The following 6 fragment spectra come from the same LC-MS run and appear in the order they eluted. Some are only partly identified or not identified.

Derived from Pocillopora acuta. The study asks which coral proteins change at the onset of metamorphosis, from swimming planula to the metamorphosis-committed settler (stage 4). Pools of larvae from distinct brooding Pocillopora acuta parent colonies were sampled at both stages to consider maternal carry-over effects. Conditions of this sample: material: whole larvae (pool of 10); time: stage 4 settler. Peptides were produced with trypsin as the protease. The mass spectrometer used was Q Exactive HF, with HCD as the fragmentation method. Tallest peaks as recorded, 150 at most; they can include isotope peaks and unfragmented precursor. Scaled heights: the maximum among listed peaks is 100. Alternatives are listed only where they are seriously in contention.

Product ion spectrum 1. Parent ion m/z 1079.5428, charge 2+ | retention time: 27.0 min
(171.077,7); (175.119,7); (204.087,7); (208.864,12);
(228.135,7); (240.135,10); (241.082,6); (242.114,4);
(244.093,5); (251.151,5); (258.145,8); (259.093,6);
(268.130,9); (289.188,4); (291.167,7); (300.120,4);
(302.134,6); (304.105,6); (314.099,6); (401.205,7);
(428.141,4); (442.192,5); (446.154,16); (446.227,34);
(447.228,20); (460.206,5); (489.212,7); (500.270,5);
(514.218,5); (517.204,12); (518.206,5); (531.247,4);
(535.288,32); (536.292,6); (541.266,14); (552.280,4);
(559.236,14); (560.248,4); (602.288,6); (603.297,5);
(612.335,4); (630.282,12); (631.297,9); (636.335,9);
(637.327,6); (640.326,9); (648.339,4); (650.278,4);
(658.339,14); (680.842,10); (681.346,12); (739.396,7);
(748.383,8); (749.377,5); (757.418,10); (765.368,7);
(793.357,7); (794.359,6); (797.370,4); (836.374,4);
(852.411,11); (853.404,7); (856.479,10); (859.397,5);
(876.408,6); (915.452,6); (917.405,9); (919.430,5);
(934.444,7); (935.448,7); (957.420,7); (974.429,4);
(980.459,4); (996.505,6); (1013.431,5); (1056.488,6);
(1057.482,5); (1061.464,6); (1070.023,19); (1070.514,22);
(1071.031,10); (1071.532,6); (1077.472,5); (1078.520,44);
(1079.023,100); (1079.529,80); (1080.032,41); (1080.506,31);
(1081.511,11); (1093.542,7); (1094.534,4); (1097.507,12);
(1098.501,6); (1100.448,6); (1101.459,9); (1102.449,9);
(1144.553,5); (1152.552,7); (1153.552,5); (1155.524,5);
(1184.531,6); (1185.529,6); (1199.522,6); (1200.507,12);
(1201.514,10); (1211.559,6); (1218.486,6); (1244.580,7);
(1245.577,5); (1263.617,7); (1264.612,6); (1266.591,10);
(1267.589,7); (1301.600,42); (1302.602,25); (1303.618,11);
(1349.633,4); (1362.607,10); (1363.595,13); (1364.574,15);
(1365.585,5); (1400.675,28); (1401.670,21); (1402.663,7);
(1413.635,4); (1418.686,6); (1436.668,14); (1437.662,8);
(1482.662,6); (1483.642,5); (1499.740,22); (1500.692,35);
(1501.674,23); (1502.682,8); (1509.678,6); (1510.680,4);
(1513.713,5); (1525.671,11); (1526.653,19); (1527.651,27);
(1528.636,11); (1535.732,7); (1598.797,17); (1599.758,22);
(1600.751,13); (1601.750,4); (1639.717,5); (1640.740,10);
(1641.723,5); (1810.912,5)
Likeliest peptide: EKSDVVVVGFYADKESDAAK picked at isotope +1
Confidence in the match: confident
Identified fragments:
240.135: b2-H2O
258.145: b2
289.188: y3
302.134: internal SDV
401.205: internal SDVV
442.192: b4-H2O
460.206: b4
541.266: b5-H2O
602.288: y6-H2O
603.297: y6-H2O isotope
640.326: b6-H2O
658.339: b6
739.396: b7-H2O
748.383: y7
757.418: b7
856.479: b8
917.405: y9-NH3
934.444: y9
935.448: y9 isotope
1070.023: p-H2O++
1097.507: y10
1098.501: y10 isotope
1244.580: y11
1245.577: y11 isotope
1301.600: y12
1302.602: y12 isotope
1400.675: y13
1401.670: y13 isotope
1402.663: y13 2nd isotope
1499.740: y14
1598.797: y15

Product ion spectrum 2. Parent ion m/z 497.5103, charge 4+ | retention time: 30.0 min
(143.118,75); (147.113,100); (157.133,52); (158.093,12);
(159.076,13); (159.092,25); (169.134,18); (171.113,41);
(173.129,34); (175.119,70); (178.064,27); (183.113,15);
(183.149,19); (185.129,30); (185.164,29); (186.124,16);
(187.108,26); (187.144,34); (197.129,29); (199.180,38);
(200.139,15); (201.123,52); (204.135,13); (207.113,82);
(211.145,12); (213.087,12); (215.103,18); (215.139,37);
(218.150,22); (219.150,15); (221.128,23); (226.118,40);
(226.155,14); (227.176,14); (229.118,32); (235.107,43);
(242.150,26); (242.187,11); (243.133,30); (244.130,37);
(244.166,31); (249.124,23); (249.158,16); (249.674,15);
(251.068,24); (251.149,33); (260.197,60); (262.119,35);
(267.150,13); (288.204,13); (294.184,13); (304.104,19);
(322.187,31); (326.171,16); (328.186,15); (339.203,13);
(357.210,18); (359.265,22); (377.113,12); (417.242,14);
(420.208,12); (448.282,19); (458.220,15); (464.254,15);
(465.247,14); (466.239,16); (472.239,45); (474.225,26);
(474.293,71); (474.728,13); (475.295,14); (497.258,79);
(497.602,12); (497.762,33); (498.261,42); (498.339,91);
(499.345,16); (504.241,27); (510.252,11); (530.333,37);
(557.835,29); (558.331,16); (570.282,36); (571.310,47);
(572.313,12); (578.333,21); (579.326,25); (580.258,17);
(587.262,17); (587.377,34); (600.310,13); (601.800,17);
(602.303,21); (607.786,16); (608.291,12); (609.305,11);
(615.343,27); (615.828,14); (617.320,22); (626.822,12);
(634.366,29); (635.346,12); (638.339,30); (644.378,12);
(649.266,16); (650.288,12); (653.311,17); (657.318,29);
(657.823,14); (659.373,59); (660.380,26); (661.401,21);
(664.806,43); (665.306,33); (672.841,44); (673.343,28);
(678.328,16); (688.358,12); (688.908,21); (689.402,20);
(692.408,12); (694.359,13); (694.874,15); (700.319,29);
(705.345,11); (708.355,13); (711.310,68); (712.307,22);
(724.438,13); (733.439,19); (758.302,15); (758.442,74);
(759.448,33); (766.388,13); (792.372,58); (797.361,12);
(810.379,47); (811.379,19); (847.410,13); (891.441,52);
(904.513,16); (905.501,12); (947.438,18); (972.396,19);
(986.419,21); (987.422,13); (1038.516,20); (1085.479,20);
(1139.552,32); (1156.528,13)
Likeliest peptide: DKIDVADDRADNALDVLK picked at isotope +1
Confidence in the match: confident
Identified fragments:
147.113: y1
226.118: b2-H2O
242.187: y2-H2O
244.130: b2
260.197: y2
328.186: internal IDV
339.203: b3-H2O
357.210: b3
359.265: y3
472.239: b4
474.293: y4
475.295: y4 isotope
497.258: p++++
571.310: b5
572.313: b5 isotope
587.377: y5
607.786: b11++
608.291: b11++ isotope
664.806: b12++
665.306: b12++ isotope
672.841: y12++
673.343: y12++ isotope
700.319: b13++
708.355: y13++

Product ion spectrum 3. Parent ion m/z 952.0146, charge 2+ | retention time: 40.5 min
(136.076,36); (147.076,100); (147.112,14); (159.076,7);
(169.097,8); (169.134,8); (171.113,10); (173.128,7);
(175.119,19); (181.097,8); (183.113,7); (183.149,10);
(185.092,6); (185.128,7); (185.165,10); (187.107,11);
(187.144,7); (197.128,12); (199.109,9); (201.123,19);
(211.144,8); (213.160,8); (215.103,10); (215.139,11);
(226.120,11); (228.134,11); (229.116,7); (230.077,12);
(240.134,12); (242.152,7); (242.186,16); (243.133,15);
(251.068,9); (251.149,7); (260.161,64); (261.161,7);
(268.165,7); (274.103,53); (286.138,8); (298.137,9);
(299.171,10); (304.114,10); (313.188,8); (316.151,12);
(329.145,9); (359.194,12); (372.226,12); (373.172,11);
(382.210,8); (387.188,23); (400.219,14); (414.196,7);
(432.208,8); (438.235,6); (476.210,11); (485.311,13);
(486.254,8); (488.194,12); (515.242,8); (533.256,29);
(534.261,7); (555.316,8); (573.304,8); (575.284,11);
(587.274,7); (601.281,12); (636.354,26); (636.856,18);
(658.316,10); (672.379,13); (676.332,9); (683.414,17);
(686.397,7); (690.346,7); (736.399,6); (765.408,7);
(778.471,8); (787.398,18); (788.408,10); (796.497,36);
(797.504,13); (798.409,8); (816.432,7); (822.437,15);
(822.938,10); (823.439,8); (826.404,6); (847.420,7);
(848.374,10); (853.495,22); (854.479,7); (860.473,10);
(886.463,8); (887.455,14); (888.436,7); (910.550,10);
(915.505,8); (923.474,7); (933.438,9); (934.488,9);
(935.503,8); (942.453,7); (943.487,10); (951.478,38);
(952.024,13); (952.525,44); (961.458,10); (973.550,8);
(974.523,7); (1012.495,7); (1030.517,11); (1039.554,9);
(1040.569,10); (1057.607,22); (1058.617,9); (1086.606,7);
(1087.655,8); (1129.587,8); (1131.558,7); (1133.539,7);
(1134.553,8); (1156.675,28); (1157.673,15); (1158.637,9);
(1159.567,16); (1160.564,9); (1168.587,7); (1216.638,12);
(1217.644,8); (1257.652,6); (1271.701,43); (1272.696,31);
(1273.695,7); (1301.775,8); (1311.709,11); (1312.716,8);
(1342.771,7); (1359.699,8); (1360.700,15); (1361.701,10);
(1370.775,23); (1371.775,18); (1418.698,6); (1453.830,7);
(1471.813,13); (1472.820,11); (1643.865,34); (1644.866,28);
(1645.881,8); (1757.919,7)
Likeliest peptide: IKVGSPTIGGFVDVTGDLQ
Confidence in the match: confident
Precursor mass error: +2.5 ppm
Identified fragments:
147.076: y1
228.134: internal IGG
242.152: y2-H2O
242.186: b2
243.133: y2-NH3
260.161: y2
261.161: y2 isotope
274.103: internal TGD
286.138: internal SPT
316.151: internal DVT
372.226: internal KVGS
373.172: internal DVTG
387.188: internal TGDL
414.196: y4-H2O
432.208: y4
485.311: b5
515.242: y5-H2O
533.256: y5
534.261: y5 isotope
573.304: internal PTIGGF
636.354: b13++
636.856: b13++ isotope
683.414: b7
796.497: b8
797.504: b8 isotope
822.437: b17++
822.938: b17++ isotope
823.439: b17++ 2nd isotope
886.463: y18-H2O++
1040.569: b11-NH3
1057.607: b11
1058.617: b11 isotope
1156.675: b12
1157.673: b12 isotope
1271.701: b13
1272.696: b13 isotope
1273.695: b13 2nd isotope
1342.771: a14
1370.775: b14
1371.775: b14 isotope
1471.813: b15
1472.820: b15 isotope
1643.865: b17
1644.866: b17 isotope
1645.881: b17 2nd isotope

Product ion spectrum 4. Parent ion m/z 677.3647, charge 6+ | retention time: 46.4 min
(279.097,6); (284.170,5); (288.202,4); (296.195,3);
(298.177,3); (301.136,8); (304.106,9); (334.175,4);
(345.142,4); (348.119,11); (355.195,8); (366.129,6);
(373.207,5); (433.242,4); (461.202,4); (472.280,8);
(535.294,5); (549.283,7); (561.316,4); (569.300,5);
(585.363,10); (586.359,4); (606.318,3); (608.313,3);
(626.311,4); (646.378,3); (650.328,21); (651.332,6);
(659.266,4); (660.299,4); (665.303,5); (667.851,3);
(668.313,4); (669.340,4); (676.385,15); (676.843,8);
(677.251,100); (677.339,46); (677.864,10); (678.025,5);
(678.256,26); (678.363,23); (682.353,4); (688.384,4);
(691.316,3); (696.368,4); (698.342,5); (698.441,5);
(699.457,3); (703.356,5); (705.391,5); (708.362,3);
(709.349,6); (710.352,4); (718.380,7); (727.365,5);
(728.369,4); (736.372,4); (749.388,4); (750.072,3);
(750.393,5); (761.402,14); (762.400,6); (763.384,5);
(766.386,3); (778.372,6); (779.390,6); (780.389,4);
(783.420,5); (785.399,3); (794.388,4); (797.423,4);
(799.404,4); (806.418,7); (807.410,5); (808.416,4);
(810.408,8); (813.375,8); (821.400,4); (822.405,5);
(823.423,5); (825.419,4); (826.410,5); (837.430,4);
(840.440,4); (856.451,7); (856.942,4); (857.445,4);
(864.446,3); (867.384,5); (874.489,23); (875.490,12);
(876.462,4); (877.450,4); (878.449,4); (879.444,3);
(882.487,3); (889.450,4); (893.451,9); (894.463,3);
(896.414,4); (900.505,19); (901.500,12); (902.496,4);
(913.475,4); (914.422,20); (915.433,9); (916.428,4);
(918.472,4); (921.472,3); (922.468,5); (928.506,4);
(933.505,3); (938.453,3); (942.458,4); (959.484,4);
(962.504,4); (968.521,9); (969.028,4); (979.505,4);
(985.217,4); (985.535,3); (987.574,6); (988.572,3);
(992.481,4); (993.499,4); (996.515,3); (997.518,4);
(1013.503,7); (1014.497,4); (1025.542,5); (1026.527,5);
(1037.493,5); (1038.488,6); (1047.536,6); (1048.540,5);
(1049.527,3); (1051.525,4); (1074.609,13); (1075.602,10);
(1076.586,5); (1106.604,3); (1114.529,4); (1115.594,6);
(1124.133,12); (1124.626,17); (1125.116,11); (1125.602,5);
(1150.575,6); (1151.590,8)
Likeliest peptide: QVDLSTTAGSFGILANHVPTLATLRPGLLTVTDEEGVHK picked at isotope +1
Confidence in the match: leaning
Other candidates: QVDLSTTAGSFGILAN(deam)HVPTLATLRPGLLTVTDEEGVHK - doubtful
Identified fragments, assuming the first:
284.170: y2
569.300: y5
626.311: b6-H2O
698.342: y6
727.365: b7-H2O
728.369: b7-H2O isotope
813.375: y7
882.487: y16++
896.414: y8-H2O
914.422: y8
915.433: y8 isotope
942.458: b10-H2O
968.521: y18++
969.028: y18++ isotope
996.515: b20-H2O++
1013.503: y9
1114.529: y10
1115.594: y21-NH3++
1124.133: y21++
1124.626: y21++ isotope

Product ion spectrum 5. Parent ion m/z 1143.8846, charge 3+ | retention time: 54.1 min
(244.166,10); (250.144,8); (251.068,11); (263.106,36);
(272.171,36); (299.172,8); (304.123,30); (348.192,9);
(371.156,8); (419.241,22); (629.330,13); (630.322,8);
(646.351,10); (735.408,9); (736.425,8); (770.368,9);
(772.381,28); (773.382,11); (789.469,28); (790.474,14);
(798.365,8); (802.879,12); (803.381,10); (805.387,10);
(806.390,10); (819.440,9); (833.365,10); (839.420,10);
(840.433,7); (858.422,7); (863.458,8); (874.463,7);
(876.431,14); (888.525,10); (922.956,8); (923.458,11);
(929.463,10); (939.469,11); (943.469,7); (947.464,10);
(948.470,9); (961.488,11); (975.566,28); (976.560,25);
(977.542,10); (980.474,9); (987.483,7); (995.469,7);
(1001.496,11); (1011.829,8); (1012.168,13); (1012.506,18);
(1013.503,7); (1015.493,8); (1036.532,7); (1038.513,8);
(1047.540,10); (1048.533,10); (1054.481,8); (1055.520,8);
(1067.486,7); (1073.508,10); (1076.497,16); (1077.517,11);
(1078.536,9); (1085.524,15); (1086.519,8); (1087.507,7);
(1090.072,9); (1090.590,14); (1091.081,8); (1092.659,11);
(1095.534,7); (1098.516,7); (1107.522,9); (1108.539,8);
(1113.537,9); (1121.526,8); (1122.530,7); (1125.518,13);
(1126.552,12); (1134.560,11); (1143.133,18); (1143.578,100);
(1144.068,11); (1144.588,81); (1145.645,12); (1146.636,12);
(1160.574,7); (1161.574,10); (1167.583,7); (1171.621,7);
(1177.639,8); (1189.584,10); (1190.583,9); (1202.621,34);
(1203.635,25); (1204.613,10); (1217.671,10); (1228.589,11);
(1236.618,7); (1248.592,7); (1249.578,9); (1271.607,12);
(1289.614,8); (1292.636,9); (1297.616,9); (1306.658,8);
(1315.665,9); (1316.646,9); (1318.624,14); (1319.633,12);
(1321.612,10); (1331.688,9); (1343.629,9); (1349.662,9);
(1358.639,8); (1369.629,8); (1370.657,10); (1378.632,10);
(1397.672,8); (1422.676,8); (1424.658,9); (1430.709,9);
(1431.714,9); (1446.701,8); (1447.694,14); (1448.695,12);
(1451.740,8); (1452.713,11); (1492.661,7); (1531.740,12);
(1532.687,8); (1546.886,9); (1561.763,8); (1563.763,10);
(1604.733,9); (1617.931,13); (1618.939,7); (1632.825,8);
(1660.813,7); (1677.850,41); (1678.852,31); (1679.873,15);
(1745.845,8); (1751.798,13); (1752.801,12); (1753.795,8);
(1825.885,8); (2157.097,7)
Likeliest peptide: KAADSLADPSEYENLFPEFQEALQAEQFLK picked at isotope +1
Confidence in the match: tentative
Identified fragments:
646.351: y5-H2O
735.408: y6
772.381: b8
773.382: b8 isotope
802.879: b15++
803.381: b15++ isotope
839.420: y14++
863.458: y7
1054.481: b19-NH3++
1067.486: b11-H2O
1085.524: b11
1086.519: b11 isotope
1228.589: y20-NH3++
1248.592: b12
1271.607: y21-H2O++
1447.694: b26++
1451.740: y12
1563.763: y13-NH3
1604.733: b15
1660.813: y14-NH3
1677.850: y14
1678.852: y14 isotope
1751.798: b16
1752.801: b16 isotope
1753.795: b16 2nd isotope

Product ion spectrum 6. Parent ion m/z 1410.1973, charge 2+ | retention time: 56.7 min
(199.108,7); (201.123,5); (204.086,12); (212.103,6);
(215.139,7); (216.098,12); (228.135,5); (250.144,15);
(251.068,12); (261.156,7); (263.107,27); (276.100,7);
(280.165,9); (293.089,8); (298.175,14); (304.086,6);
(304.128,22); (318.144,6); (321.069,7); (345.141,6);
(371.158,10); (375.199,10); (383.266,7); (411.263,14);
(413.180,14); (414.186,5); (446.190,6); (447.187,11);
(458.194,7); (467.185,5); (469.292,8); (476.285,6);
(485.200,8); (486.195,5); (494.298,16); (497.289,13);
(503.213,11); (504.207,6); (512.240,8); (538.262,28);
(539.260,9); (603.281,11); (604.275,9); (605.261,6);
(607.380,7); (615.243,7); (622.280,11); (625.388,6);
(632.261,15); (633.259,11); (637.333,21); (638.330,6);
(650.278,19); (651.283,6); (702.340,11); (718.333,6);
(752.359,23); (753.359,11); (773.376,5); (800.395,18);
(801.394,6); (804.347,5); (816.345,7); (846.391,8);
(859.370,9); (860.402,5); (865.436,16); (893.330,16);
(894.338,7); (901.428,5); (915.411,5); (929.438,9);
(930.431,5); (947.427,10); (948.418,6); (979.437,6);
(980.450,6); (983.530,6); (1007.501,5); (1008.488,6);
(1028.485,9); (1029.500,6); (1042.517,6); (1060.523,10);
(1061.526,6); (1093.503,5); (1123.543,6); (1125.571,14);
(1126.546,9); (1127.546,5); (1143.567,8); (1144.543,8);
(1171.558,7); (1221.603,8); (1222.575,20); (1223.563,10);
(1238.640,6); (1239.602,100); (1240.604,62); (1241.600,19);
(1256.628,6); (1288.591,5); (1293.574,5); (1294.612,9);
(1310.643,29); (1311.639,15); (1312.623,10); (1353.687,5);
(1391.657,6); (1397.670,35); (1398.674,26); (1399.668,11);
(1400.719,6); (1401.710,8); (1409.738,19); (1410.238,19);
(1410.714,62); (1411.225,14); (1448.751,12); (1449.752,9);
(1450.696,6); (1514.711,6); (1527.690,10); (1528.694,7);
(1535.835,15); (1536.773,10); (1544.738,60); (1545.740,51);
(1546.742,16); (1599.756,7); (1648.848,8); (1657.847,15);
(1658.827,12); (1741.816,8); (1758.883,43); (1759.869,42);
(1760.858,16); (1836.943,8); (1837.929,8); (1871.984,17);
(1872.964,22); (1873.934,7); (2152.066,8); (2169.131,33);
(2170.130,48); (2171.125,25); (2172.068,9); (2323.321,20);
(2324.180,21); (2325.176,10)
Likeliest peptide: SQETGFPSLITIFSAPNYLDVYNNK picked at isotope +1
Confidence in the match: confident
Identified fragments:
201.123: internal SL
212.103: internal PN
215.139: internal IT
216.098: b2
261.156: y2
280.165: internal PSL-H2O
298.175: internal PSL
345.141: b3
375.199: y3
411.263: internal PSLI
446.190: b4
485.200: b5-H2O
503.213: b5
538.262: y4
603.281: internal PNYLD
622.280: a6
632.261: b6-H2O
633.259: b6-H2O isotope
637.333: y5
650.278: b6
651.283: b6 isotope
752.359: y6
753.359: y6 isotope
816.345: b8-H2O
865.436: y7
929.438: b9-H2O
1042.517: b10-H2O
1060.523: b10
1061.526: b10 isotope
1143.567: b11-H2O
1144.543: b11-NH3
1221.603: y10-H2O
1222.575: y10-NH3
1239.602: y10
1240.604: y10 isotope
1241.600: y10 2nd isotope
1310.643: y11
1311.639: y11 isotope
1397.670: y12
1398.674: y12 isotope
1399.668: y12 2nd isotope
1544.738: y13
1545.740: y13 isotope
1546.742: y13 2nd isotope
1657.847: y14
1658.827: b16-H2O
1758.883: y15
2169.131: y19
2170.130: y19 isotope
2171.125: y19 2nd isotope